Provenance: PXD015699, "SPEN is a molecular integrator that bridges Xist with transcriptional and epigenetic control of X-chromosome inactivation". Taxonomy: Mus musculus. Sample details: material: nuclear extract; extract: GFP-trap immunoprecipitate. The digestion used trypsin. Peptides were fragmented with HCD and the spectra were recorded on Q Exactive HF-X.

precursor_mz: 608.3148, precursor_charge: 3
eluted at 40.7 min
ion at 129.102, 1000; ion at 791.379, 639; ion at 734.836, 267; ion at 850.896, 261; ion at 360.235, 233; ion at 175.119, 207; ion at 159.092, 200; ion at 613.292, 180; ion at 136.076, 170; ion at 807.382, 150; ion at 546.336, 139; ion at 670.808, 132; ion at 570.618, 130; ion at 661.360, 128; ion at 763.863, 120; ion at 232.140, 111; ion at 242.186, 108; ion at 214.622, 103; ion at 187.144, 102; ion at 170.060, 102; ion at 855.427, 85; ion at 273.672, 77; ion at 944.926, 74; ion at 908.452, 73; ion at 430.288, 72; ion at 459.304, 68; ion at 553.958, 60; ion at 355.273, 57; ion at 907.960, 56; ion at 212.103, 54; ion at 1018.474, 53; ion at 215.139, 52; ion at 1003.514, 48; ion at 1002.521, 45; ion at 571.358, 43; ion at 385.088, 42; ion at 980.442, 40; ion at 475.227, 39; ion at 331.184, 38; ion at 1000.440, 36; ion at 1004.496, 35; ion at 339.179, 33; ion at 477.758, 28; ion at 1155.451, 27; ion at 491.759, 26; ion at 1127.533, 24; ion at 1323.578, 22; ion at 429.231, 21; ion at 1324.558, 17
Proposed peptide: IKIQDSFTSEEDRVR
Confidence: 0.99
Could also be: -
Molecular formula: C77H127N23O28
Matched intensity: 34%
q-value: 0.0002
Stretches of unproven order: S6-D12, R13-V14
Peaks accounted for: 175.119 is y(1) | 242.186 is b(2) | 355.273 is b(3) | 430.288 is y(3) | 570.618 is y(14)^3 | 613.292 is y(10)^2 | 670.808 is y(11)^2 | 734.836 is y(12)^2 | 791.379 is y(13)^2 | 855.427 is y(14)^2 | 1002.521 is b(9)-H2O | 1003.514 is b(9)-NH3 | 1323.578 is y(11)-NH3